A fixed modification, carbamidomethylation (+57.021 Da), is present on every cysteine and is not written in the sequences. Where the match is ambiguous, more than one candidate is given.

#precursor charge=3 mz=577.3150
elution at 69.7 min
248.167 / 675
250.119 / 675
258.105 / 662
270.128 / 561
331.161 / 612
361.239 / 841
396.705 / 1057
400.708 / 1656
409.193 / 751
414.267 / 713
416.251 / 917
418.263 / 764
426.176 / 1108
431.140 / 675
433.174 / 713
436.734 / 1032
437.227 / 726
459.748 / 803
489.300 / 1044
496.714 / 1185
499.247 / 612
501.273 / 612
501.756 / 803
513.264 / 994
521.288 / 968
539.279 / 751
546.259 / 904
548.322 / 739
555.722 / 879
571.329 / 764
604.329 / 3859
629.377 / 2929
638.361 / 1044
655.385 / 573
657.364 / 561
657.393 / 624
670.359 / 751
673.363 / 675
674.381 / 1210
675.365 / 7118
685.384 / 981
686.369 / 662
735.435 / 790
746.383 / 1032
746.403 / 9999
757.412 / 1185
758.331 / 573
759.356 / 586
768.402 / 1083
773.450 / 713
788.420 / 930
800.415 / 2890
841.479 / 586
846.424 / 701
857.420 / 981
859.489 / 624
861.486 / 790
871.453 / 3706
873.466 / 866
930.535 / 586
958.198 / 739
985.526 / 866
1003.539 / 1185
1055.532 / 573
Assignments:
  361.239 y3 +ITK
  418.263 y4 +G
  489.300 y5 +A
  604.329 y6 +D
  675.365 y7 +A
  746.403 y8 +A
  859.489 y9 +I
  930.535 y10 +A
  685.384 b6
  800.415 b7 +D
  400.708 b7^2
  871.453 b8 +A
  657.364 y7-H2O
  841.479 y9-H2O
  657.393 a6
Shortlist:
- NKSELIDAIAADAGITK, probability 99%
Formula: C74H128N20O27
Theoretical neutral mass: 1728.9258 Da
Precursor mass error: -1.5 ppm
Matched intensity: 46%
Observed mass: 1728.923 Da

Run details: This sample is of Flavobacterium johnsoniae origin. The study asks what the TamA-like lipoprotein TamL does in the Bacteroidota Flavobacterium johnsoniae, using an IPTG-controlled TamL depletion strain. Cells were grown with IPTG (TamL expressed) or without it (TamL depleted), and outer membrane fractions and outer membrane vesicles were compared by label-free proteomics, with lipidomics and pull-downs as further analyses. The sample: medium: CYE medium. enzyme=trypsin. MS instrument: timsTOF Pro.